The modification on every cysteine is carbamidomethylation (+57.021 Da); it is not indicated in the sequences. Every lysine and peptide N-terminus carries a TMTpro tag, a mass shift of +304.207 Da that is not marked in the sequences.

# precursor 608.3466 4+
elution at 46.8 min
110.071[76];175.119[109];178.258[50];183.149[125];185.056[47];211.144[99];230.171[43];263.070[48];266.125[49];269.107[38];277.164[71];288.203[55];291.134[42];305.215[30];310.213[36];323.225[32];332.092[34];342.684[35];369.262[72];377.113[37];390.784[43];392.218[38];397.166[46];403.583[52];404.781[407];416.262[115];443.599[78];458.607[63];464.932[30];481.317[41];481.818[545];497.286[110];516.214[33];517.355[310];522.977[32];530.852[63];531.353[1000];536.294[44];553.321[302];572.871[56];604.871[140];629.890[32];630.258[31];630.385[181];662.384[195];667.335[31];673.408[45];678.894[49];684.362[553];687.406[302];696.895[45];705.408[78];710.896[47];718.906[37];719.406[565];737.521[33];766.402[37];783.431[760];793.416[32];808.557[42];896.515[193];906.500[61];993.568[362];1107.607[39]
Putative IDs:
1) KAPGVM[+15.9949]DNPLVMHQLR	0.99
Modifications: oxidation on M6; Molecular formula: C94[13C]14H182N26[15N]4O28S2; Calculated monoisotopic mass: 2429.3532 Da; Mass error: +1.7 ppm; Matched intensity: 78%; Bond coverage: 14 of 15; Protein: Myosin-6 (Myh6, Q02566); Protein's organism: Mus musculus; Residues the ladder does not order: P3-G4
Peaks accounted for:
110.071[76] = H immonium;175.119[109] = y1;178.258[50] = ?;183.149[125] = PL-CO internal;185.056[47] = ?;211.144[99] = PL internal;230.171[43] = ?;263.070[48] = M[+15.9949]D internal;266.125[49] = HQ internal;269.107[38] = MH internal;277.164[71] = y4^2;288.203[55] = y2;291.134[42] = ?;305.215[30] = cleaved tag;310.213[36] = PLV internal;323.225[32] = ?;332.092[34] = ?;342.684[35] = y5^2;369.262[72] = b1^2;377.113[37] = M[+15.9949]DN internal;390.784[43] = ?;392.218[38] = y6^2;397.166[46] = MHQ internal;403.583[52] = ?;404.781[407] = b2^2;416.262[115] = y3;443.599[78] = ?;458.607[63] = ?;464.932[30] = ?;481.317[41] = ?;481.818[545] = b4^2;497.286[110] = y8^2;516.214[33] = PGVM[+15.9949]D internal;517.355[310] = ?;522.977[32] = ?;530.852[63] = ?;531.353[1000] = b5^2;536.294[44] = y4-NH3;553.321[302] = y4;572.871[56] = ?;604.871[140] = b6^2;629.890[32] = ?;630.258[31] = PGVM[+15.9949]DN internal;630.385[181] = ?;662.384[195] = b7^2;667.335[31] = y5-NH3;673.408[45] = ?;678.894[49] = ?;684.362[553] = y5;687.406[302] = ?;696.895[45] = ?;705.408[78] = ?;710.896[47] = b8-NH3^2;718.906[37] = ?;719.406[565] = b8^2;737.521[33] = b1;766.402[37] = y6-NH3;783.431[760] = y6;793.416[32] = ?;808.557[42] = b2;896.515[193] = y7;906.500[61] = ?;993.568[362] = y8;1107.607[39] = y9

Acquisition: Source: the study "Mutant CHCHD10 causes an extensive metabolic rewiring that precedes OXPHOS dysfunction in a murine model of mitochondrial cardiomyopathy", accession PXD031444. Species of origin: Mus musculus. Protein digestion was performed with trypsin. Setup: Orbitrap Fusion Lumos, HCD.